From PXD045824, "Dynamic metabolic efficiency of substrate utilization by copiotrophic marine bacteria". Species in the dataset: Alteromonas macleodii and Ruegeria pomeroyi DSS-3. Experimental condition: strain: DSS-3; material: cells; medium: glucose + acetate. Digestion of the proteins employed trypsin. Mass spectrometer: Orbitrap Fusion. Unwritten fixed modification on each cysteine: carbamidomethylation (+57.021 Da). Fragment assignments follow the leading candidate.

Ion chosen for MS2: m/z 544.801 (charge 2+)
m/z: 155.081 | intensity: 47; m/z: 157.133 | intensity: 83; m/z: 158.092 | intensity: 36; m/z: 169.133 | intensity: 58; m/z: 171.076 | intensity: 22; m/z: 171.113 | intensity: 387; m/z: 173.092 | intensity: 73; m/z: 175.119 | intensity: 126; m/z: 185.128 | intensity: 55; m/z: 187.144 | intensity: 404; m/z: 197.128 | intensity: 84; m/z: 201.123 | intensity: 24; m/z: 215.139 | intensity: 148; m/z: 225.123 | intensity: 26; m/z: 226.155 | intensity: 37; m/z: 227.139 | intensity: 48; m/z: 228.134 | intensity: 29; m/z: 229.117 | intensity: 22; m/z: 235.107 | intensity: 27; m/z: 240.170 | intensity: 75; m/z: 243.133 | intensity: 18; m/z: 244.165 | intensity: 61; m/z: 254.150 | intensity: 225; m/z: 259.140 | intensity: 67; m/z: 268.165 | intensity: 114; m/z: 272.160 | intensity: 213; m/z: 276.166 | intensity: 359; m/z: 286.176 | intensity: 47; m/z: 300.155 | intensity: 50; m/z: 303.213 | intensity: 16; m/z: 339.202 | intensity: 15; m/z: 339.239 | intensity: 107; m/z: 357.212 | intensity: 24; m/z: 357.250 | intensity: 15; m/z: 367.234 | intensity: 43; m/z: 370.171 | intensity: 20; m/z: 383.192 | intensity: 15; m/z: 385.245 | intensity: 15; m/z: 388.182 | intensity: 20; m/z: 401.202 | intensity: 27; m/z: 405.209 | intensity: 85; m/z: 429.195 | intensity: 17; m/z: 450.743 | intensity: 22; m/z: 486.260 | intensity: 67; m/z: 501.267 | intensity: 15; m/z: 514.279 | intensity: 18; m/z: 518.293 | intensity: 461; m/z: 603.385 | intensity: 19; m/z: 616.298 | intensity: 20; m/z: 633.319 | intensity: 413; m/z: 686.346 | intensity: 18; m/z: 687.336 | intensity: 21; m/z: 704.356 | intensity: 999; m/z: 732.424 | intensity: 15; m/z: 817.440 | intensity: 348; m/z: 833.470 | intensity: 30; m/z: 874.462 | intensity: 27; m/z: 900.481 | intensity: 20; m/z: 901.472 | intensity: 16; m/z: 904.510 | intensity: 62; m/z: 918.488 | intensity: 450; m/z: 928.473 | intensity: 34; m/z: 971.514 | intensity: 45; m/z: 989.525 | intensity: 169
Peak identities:
| m/z | ion |
|---|---|
| 155.081 | int(AT-18) |
| 157.133 | int(LA-28) |
| 158.092 | y1-17 |
| 171.113 | b2 |
| 173.092 | int(AT) |
| 175.119 | y1 |
| 185.128 | int(LA) |
| 187.144 | int(TL-28) |
| 197.128 | int(TL-18) |
| 201.123 | int(DL-28) |
| 215.139 | int(TL) |
| 225.123 | int(LE-18) |
| 229.117 | int(DL) |
| 243.133 | int(LE) |
| 244.165 | a3 |
| 254.150 | b3-18 |
| 259.140 | y2-17 |
| 268.165 | int(ATL-18) |
| 272.160 | b3 |
| 276.166 | y2 |
| 286.176 | int(ATL) |
| 300.155 | int(LAD) |
| 357.212 | int(ATLA) |
| 357.250 | a4 |
| 367.234 | b4-18 |
| 385.245 | b4 |
| 388.182 | y3-17 |
| 401.202 | int(TLAD) |
| 405.209 | y3 |
| 429.195 | int(ADLE) |
| 450.743 | y8-18^2+ |
| 486.260 | y9-18^2+ |
| 501.267 | y4-17 |
| 518.293 | y4 |
| 616.298 | y5-17 |
| 633.319 | y5 |
| 686.346 | y6-18 |
| 687.336 | y6-17 |
| 704.356 | y6 |
| 817.440 | y7 |
| 900.481 | y8-18 |
| 918.488 | y8 |
| 971.514 | y9-18 |
| 989.525 | y9 |
Proposed peptide: VATLADLETR
Confidence: almost certain, 99%
Molecular formula: C46H81N13O17
Theoretical neutral mass: 1087.5873 Da
Matched intensity: 90%
Bonds covered: 9 of 9
Species: Ruegeria pomeroyi
Measured neutral mass: 1087.587 Da
Residues whose order the peaks leave open: none